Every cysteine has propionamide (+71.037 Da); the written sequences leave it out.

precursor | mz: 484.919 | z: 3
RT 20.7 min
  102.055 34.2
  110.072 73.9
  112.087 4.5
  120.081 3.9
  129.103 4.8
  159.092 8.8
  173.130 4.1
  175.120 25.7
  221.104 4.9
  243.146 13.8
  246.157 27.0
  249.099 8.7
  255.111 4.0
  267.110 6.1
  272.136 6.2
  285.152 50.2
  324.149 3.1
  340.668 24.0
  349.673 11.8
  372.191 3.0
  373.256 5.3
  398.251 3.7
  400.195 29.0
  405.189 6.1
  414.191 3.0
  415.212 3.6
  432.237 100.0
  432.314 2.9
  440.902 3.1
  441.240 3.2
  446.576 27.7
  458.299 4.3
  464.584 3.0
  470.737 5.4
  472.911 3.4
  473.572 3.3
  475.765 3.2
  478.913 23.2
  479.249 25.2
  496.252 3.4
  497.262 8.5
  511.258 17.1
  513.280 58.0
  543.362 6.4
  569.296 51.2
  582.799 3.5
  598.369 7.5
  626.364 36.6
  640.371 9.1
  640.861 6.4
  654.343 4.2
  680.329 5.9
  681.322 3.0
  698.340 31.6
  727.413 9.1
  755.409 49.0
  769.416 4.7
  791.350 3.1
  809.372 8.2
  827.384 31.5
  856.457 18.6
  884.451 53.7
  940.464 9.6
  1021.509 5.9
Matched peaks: 175.120 y1+ +R; 246.157 y2+ +A; 432.237 y3+ +W; 569.296 y4+ +H; 285.152 y4++; 698.340 y5+ +E; 349.673 y5++; 827.384 y6+ +E; 414.191 y6++; 940.464 y7+ +L; 470.737 y7++; 446.576 y10+++ +RQI; 272.136 b2+ +DR; 400.195 b3+ +Q; 513.280 b4+ +I; 626.364 b5+ +L; 755.409 b6+ +E; 884.451 b7+ +E; 1021.509 b8+ +H; 511.258 b8++; 415.212 y3-NH3+; 680.329 y5-H2O+; 340.668 y5-H2O++; 809.372 y6-H2O+; 405.189 y6-H2O++; 582.799 y9-NH3++; 255.111 b2-NH3+; 496.252 b4-NH3+; 598.369 a5+; 727.413 a6+; 856.457 a7+; 478.913 p-H2O+++; 249.099 internal EH-H2O; 267.110 internal EH; 324.149 internal HW; 398.251 internal RQI; 102.055 imm E; 110.072 imm H; 112.087 imm R-NH3; 159.092 imm W; 479.249 p-H2O+++ iso1
Proposed peptide: DRQILEEHWAR (0.99)
Formula: C63H97N21O19
Monoisotopic mass: 1451.7270 Da
Intensity explained: 89%
Backbone bonds with an ion: 10 of 10
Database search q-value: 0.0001
Protein: Precorrin-2 C20-methyltransferase (SAMN02745219_00953, A0A1M6DKB7)
Observed mass: 1451.735 Da
Residues the ladder does not order: none

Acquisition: Sampled organism(s): Desulfofundulus sp. TPOSR. The sample: strain: TPOSR (DSM 110707); genome: GCF_011393055.1; material: cells; treatment: lactate (20 mM) as electron donor; time: mid-exponential phase. Proteins were digested with trypsin. Spectra from Orbitrap Exploris 480, fragmentation method HCD.